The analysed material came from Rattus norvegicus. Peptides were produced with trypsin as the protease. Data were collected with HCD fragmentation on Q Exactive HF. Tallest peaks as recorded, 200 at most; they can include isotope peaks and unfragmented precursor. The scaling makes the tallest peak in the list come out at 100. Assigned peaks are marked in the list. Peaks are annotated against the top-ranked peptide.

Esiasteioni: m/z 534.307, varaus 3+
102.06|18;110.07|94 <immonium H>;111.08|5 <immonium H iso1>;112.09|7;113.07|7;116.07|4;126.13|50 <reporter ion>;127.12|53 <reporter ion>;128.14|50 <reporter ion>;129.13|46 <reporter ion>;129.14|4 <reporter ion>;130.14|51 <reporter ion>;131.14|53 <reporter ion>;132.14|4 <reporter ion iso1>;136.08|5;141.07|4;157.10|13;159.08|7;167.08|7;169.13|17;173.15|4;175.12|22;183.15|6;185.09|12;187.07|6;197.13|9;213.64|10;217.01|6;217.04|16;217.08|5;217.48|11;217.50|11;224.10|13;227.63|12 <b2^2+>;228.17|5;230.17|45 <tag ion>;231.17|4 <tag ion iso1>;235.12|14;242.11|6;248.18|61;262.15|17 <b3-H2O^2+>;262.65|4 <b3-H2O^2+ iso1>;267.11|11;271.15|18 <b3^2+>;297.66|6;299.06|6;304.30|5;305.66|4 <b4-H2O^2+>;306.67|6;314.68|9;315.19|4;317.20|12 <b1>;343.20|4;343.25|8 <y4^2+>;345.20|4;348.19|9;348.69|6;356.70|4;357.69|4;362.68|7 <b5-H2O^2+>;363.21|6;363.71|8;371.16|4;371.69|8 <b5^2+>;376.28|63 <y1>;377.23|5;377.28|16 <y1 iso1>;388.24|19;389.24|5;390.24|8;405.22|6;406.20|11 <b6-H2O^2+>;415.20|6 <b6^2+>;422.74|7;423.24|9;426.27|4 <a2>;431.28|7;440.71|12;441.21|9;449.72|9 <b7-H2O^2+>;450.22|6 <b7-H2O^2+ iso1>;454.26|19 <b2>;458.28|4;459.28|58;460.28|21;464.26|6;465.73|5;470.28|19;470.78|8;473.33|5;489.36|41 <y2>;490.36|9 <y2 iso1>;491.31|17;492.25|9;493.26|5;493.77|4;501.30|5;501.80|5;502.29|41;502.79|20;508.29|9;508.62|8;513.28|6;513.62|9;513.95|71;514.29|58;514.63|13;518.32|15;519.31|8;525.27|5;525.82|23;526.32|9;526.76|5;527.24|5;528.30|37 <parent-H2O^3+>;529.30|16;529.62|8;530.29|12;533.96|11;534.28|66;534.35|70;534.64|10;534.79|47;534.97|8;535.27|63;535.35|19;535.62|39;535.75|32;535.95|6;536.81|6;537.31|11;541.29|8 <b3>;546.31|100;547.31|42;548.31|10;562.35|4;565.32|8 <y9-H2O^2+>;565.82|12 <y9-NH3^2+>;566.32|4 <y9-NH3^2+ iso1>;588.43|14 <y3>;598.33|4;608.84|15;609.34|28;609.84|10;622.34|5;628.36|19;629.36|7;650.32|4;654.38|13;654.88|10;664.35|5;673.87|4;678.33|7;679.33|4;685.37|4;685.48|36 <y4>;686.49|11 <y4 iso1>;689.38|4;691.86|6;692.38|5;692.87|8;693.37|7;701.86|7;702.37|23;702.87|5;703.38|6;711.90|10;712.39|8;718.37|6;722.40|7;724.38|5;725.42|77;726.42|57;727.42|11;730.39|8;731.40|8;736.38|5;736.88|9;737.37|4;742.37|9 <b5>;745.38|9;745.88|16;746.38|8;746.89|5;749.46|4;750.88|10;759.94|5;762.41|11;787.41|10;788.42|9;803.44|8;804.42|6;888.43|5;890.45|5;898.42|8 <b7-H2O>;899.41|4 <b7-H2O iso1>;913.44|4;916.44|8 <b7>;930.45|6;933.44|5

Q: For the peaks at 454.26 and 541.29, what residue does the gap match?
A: The difference is 87.03, which corresponds to serine (S), residue mass 87.03.

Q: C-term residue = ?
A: It is lysine (K).

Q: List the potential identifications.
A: [+229.1629]-SHSSNSSPVIK[+229.1629] (0.99)

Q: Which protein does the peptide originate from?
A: Telomere-associated protein RIF1 (Rif1, A0A8I6AHX2), residues 2187 to 2197 (not unique: other genes encoding it, 1).

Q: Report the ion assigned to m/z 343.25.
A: The peak at m/z 343.25 belongs to y4^2+, i.e. the last 4 residues (PVIK), charge 2+.